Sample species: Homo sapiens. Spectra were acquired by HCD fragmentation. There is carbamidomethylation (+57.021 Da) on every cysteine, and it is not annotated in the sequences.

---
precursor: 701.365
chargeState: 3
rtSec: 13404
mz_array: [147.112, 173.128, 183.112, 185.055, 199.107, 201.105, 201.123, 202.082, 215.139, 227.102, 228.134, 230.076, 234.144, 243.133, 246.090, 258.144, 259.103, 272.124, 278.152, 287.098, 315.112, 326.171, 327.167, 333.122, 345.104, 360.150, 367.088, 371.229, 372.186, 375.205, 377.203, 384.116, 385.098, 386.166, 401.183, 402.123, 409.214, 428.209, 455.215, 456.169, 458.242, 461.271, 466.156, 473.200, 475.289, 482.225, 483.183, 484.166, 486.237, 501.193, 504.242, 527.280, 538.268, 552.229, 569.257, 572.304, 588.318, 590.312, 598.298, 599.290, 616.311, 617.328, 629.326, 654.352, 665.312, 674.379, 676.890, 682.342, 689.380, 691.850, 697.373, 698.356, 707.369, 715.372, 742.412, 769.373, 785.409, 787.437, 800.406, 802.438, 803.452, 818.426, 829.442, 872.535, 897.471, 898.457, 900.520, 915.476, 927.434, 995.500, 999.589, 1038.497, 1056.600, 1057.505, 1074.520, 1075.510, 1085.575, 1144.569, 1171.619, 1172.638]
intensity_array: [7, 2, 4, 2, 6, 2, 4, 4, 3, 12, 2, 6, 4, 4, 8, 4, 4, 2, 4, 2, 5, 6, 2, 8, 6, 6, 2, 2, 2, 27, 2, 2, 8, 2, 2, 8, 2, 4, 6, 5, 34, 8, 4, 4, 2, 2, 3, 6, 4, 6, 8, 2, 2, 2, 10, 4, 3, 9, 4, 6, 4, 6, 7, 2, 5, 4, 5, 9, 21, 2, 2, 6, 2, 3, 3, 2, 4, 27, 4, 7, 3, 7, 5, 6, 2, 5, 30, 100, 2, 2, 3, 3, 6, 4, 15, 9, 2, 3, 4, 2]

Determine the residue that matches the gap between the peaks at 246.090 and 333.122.
The interval measures 87.032 and matches serine (S), residue mass 87.032.

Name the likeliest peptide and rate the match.
MNSLGLVTSNGLPEVENLSK
Confidence: firm
Competing matches: none

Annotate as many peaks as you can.
y1 at 147.112, internal SL-CO at 173.128, internal SL-H2O at 183.112, internal PE-CO at 199.107, internal SL at 201.123, internal NS at 202.082, internal PE at 227.102, internal NL at 228.134, y2 at 234.144, b2 at 246.090, internal SLG at 258.144, internal SNG at 259.103, b3-H2O at 315.112, internal PEV at 326.171, b3 at 333.122, internal TSNG at 360.150, internal SLGL at 371.229, internal NSLG at 372.186, internal PEVE at 455.215, y8^2 at 458.242, y4 at 461.271, internal PEVEN at 569.257, y5-H2O at 572.304, a6 at 588.318, y5 at 590.312, b6-H2O at 598.298, b6-NH3 at 599.290, b6 at 616.311, internal PEVENL at 682.342, y6 at 689.380, b7-H2O at 697.373, b7-NH3 at 698.356, b7 at 715.372, y7-H2O at 800.406, y7 at 818.426, y8-H2O at 897.471, y8-NH3 at 898.457, y8 at 915.476, b11 at 1074.520, y10 at 1085.575